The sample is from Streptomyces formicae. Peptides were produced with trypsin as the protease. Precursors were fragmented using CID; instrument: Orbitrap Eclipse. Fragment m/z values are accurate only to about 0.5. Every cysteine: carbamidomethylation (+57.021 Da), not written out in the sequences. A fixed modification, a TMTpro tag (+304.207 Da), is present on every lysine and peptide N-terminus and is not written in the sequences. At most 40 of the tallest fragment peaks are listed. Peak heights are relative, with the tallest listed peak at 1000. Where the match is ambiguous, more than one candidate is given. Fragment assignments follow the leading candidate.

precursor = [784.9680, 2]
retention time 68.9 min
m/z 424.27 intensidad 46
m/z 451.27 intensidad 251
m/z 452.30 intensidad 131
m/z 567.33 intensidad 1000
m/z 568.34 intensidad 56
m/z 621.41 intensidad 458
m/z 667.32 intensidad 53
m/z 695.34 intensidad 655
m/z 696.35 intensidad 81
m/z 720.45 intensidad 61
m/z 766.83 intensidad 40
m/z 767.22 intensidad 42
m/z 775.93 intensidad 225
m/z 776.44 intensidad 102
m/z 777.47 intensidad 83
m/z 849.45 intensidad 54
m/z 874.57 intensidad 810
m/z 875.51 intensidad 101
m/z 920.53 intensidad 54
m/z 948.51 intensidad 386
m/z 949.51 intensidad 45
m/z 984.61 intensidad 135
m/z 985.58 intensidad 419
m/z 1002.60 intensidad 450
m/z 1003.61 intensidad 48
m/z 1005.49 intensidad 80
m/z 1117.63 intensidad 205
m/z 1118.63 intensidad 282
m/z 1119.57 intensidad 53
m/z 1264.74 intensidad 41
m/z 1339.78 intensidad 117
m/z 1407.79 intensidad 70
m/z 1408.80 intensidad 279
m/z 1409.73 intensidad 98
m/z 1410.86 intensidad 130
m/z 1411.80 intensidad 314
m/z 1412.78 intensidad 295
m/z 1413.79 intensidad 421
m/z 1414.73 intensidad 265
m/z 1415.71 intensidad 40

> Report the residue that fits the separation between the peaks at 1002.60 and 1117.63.
The two peaks differ by 115.03; this matches aspartate (D), residue mass 115.03.

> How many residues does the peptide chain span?
A total of 9 residues.

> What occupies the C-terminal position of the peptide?
K, lysine.

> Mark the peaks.
mz,ion
451.27,y1 +K
621.41,y3 +GL
720.45,y4 +V
777.47,y5 +G
874.57,y6 +P
1002.60,y7 +Q
1117.63,y8 +D
452.30,b1 +F
567.33,b2 +D
695.34,b3 +Q
849.45,b5 +PG
948.51,b6 +V
1005.49,b7 +G
1118.63,b8 +L
984.61,y7-H2O
985.58,y7-NH3
424.27,a1
667.32,a3
920.53,a6
775.93,precursor-H2O²⁺
568.34,b2 M+1
696.35,b3 M+1
875.51,y6 M+1
949.51,b6 M+1
1003.61,y7 M+1
1119.57,b8 M+1

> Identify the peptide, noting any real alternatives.
FDQPGVGLK
Assignment confidence: very high, 99%
Alternative assignments: none in contention

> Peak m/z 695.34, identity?
That peak, m/z 695.34, is b3: the first 3 residues (FDQ), charge 1+.

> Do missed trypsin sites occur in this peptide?
Missed sites: 0.